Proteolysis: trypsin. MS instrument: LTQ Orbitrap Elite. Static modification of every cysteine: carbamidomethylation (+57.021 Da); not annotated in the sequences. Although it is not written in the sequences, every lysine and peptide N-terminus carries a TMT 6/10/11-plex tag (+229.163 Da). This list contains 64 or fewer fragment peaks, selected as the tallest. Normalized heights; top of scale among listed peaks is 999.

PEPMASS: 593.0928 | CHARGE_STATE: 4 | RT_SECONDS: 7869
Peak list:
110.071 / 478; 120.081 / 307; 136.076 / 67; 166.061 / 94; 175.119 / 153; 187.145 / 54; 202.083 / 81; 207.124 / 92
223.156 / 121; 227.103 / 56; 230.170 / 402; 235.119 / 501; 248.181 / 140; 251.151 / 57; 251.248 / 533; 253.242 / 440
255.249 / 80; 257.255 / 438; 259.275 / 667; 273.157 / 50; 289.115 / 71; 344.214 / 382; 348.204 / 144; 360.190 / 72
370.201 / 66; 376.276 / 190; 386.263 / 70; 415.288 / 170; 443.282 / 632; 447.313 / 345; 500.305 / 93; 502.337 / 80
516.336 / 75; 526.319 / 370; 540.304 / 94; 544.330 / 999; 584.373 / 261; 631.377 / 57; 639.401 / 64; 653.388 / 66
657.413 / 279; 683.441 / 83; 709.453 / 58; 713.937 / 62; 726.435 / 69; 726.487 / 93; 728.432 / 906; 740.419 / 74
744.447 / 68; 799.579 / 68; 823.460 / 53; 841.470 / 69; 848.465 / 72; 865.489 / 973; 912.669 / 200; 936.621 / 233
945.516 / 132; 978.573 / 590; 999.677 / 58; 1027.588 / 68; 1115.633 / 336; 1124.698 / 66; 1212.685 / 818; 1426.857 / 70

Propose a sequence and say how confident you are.
NVTISSGGVLPHIHPELLTR (prob. 99%)

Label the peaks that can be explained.
y1: 175.119
y4: 502.337
y5: 631.377
y6: 728.432
y7: 865.489
y8: 978.573
y9: 1115.633
y10: 1212.685
b1: 344.214
b2: 443.282
b3: 544.330
b4: 657.413
b5: 744.447
b8: 945.516
y7-NH3: 848.465
b3-H2O: 526.319
b4-H2O: 639.401
b5-H2O: 726.435
a2: 415.288
a3: 516.336
int SGG: 202.083
int PH-CO: 207.124
int HI-CO: 223.156
int PE: 227.103
int PH: 235.119
int HI: 251.151
int SSGG: 289.115
int LPH: 348.204
Imm-H: 110.071
intact tag: 230.170

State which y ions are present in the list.
y1, y4, y5, y6, y7, y8, y9 and y10.